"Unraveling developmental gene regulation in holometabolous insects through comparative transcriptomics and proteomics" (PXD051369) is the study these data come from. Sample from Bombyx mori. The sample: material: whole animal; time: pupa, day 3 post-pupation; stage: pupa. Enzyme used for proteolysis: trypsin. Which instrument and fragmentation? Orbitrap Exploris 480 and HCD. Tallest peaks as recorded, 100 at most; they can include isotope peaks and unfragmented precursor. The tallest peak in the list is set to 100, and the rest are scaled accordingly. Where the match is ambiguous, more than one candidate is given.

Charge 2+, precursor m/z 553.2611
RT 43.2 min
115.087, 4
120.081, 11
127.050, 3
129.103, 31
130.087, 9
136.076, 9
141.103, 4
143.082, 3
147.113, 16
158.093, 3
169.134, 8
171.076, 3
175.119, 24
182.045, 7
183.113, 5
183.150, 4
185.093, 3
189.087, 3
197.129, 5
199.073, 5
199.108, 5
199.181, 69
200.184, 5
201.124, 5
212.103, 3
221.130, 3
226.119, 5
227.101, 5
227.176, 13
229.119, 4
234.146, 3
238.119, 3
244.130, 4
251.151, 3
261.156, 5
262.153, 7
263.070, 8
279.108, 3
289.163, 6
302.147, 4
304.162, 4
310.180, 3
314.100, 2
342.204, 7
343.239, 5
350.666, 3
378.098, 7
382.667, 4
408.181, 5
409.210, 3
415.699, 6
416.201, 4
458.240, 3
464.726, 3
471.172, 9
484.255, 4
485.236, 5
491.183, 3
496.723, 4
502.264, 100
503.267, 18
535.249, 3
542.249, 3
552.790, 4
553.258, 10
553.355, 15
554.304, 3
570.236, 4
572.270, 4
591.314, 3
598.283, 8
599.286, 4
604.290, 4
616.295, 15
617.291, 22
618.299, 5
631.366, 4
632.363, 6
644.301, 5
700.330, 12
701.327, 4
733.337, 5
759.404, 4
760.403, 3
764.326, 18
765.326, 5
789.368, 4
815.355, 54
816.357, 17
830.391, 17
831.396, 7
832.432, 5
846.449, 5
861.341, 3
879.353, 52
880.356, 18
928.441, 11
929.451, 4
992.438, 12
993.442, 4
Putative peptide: LLDM[+15.9949]DPTER
Estimated confidence: 90%
Competing matches: -
PTMs: oxidation on M4
Elemental formula: C45H76N12O18S
Explained intensity: 59%
Neutral mass: 1104.508 Da
What each peak is: 502.26: y4, 199.18: a2, 815.36: y7-CH4SO, 879.35: y7, 175.12: y1, 617.29: y5, 503.27: y4 isotope, 764.33: y6, 880.36: y7 isotope, 816.36: y7-CH4SO isotope, 227.18: b2, 700.33: y6-CH4SO, 992.44: y8, 928.44: y8-CH4SO, 263.07: int DM[+15.9949], 342.20: b3, 378.10: int DM[+15.9949]D, 201.12: int LD-CO, 200.18: a2 isotope, 618.30: y5 isotope, 765.33: y6 isotope, 485.24: y4-NH3, 199.11: int PT, 993.44: y8 isotope, 229.12: int LD, 484.26: y4-H2O, 701.33: y6-CH4SO isotope, 382.67: y6^2, 496.72: y8^2, 929.45: y8-CH4SO isotope, 304.16: y2, 464.73: y8-CH4SO^2, 491.18: int LDM[+15.9949]D, 861.34: y7-H2O, 350.67: y6-CH4SO^2, 158.09: y1-NH3